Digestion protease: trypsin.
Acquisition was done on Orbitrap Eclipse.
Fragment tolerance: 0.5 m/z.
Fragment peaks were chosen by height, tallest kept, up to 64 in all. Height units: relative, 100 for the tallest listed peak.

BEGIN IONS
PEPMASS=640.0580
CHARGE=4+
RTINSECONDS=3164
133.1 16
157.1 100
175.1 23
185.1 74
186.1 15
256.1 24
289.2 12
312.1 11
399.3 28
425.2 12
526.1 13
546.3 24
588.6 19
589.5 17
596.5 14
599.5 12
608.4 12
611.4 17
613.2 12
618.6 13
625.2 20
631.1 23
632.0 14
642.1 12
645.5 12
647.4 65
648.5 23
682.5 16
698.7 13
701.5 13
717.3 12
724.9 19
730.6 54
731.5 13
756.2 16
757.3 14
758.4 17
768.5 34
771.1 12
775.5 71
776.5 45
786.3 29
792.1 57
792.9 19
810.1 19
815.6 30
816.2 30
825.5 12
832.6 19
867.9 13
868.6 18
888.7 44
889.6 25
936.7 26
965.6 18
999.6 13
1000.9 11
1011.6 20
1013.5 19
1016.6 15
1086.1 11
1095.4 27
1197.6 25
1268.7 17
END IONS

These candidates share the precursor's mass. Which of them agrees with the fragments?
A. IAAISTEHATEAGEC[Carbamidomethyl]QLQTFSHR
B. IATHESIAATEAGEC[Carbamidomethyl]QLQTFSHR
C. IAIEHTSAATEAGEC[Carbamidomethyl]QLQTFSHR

IAAISTEHATEAGEC[Carbamidomethyl]QLQTFSHR, choice A.

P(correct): 99%
Peak assignments: a2+ or y1-H2O+ = 157.1, y1+ = 175.1, b2+ = 185.1, b3+ = 256.1, y2+ = 312.1, y3+ = 399.3, y4+ = 546.3, y5+ = 647.4, y5+ isotope = 648.5, y18+++ = 701.5, y12++ = 717.3, y19+++ = 730.6, y6-NH3+ = 758.4, y6+ = 775.5, y6+ isotope = 776.5, y21+++ = 792.1, y22+++ = 815.6, y14++ = 832.6, y15++ = 867.9, y7+ = 888.7, y7+ isotope = 889.6, y16++ = 936.7, y8-NH3+ = 999.6, y17++ = 1000.9, y8+ = 1016.6, y19++ = 1095.4